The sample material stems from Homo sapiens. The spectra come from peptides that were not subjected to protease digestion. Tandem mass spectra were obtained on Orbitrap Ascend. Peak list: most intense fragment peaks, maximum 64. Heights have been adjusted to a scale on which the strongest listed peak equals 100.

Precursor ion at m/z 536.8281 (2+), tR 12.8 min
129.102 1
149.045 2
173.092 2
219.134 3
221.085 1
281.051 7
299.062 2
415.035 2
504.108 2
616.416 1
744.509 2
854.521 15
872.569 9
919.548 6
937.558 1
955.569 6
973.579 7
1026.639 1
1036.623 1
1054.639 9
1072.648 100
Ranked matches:
- AEQKRLKTV	near certain
Molecular formula: C46H85N15O14 | Precursor error: +1.5 ppm | Share of listed intensity explained: 77% | Source protein: Caprin-1 (CAPRIN1, Q14444) | Residues: 141-149 | Measured neutral mass: 1071.642 Da | Residues the ladder does not order: A1-E2, R5-K7
Identified fragments: 173.092 [a2] | 219.134 [y2] | 616.416 [y5] | 744.509 [y6] | 854.521 [b7] | 872.569 [y7] | 937.558 [b8-18] | 955.569 [b8] | 1072.648 [parent]